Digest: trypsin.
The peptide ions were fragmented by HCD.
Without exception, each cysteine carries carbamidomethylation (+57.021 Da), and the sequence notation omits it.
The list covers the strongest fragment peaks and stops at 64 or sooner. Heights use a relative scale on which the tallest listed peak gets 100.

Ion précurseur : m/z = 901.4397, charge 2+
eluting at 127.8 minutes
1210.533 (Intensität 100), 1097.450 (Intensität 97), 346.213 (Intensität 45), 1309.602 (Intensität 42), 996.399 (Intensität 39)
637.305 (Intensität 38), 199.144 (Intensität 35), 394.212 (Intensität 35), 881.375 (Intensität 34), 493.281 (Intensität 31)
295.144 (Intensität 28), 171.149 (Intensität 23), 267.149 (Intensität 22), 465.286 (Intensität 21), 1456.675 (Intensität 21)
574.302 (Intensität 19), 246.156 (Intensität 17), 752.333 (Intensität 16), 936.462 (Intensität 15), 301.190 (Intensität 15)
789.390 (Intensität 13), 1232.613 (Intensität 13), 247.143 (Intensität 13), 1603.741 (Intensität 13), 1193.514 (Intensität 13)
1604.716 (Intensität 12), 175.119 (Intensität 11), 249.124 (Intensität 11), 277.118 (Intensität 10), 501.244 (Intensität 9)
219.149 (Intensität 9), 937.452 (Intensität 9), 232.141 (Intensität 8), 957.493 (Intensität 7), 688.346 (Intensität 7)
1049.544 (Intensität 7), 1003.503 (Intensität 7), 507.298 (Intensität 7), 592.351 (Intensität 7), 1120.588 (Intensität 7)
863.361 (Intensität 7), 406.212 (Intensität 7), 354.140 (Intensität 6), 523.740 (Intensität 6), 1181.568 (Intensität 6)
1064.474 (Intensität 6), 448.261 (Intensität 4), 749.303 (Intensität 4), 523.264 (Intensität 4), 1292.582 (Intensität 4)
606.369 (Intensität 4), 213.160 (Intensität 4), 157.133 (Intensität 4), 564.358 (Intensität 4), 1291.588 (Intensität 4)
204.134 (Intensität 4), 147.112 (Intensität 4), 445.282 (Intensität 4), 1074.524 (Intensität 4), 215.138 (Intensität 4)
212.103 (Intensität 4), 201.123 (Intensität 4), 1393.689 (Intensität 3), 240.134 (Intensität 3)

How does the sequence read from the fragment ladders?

Precursor at m/z 901.4397 and 2+, hence neutral mass 1800.865 Da.

y ladder (C-terminus first), start = water + proton (19.018):
y1 175.119: +156.101 = R
y2 232.141: +57.022 = G
y4 523.264: +291.123 = possibly Q + Y
y5 637.305: +114.041 = N
y6 752.333: +115.028 = D
y7 881.375: +129.042 = E
y8 996.399: +115.024 = D
y9 1097.450: +101.051 = T
y10 1210.533: +113.083 = L/I
y11 1309.602: +99.069 = V
y12 1456.675: +147.073 = F
y13 1603.741: +147.066 = F
From the last y ion to the whole peptide (MH+): 198.13 = maybe V + V

With a proton (1.007) as the starting point, the b ladder from the N-terminus reads:
b2 199.144: +198.137 = maybe V + V
b3 346.213: +147.069 = F
b4 493.281: +147.068 = F
b5 592.351: +99.070 = V

That gives [gap 198.137]FFVLTDEDN[gap 291.123]GR; these steps do not settle the rest. Leu and Ile weigh the same, so both are written L.

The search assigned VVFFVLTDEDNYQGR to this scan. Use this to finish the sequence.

198.137 Da is VV, whose residues add up to 198.137.
291.123 Da is YQ, whose residues add up to 291.122.
The whole peptide comes to 1800.868 Da, against 1800.865 measured.

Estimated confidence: 99%
Annotation:
* 171.15 = a2
* 175.12 = y1
* 199.14 = b2
* 213.16 = int. VL
* 215.14 = int. LT
* 219.15 = int. VF-CO
* 232.14 = y2
* 247.14 = int. VF
* 267.15 = int. FF-CO
* 295.14 = int. FF
* 346.21 = b3
* 394.21 = int. VFF
* 465.29 = a4
* 493.28 = b4
* 507.30 = int. FFVL
* 523.26 = y4
* 564.36 = a5
* 592.35 = b5
* 637.31 = y5
* 752.33 = y6
* 863.36 = y7-H2O
* 881.38 = y7
* 996.40 = y8
* 1097.45 = y9
* 1193.51 = y10-NH3
* 1210.53 = y10
* 1291.59 = y11-H2O
* 1292.58 = y11-NH3
* 1309.60 = y11
* 1456.68 = y12
* 1603.74 = y13